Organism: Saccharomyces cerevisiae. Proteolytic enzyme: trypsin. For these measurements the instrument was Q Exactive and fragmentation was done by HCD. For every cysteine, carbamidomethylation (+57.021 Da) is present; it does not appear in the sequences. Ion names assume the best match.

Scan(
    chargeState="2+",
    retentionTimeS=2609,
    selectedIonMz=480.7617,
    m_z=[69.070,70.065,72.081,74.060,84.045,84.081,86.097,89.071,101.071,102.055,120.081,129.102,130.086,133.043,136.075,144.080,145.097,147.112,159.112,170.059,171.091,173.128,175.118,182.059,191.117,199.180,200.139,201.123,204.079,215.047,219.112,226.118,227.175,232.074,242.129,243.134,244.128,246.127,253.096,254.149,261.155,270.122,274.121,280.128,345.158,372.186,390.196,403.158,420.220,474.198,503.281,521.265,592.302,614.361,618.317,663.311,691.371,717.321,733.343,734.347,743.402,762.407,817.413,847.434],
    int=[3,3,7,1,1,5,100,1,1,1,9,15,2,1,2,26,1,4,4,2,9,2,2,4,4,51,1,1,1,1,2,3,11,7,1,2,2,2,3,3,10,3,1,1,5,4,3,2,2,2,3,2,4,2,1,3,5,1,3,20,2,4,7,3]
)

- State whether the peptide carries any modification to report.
  Modifications to report: none.

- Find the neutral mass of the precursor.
  Applying (m/z − 1.00728) × 2 yields 959.509 Da.

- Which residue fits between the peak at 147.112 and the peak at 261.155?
  The difference is 114.043, which corresponds to asparagine (N), residue mass 114.043.

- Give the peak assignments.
    84.045 immonium E-H2O
  84.081 immonium K-NH3
  86.097 immonium L/I
  102.055 immonium E
  129.102 y(1)-H2O
  130.086 y(1)-NH3
  133.043 immonium C(cam)
  147.112 y(1)
  199.180 a(2)
  204.079 int. AC-CO
  227.175 b(2)
  232.074 int. AC
  243.134 int. LE
  244.128 y(2)-NH3
  246.127 int. CL-CO
  261.155 y(2)
  274.121 int. CL
  345.158 int. IAC
  372.186 y(3)-H2O
  390.196 y(3)
  474.198 int. ACLE
  503.281 y(4)
  663.311 y(5)
  717.321 y(6)-NH3
  734.347 y(6)
  847.434 y(7)

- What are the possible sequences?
  IIACLENK
Confidence in the match: 0.99

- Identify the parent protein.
  rRNA biogenesis protein RRP5 (RRP5, Q05022), residues 392 to 399.

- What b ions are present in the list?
  b2.

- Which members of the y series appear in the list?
  y1, y2, y3, y4, y5, y6 and y7.

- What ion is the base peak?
  m/z 86.097 represents immonium L/I, namely the immonium ion of leucine or isoleucine.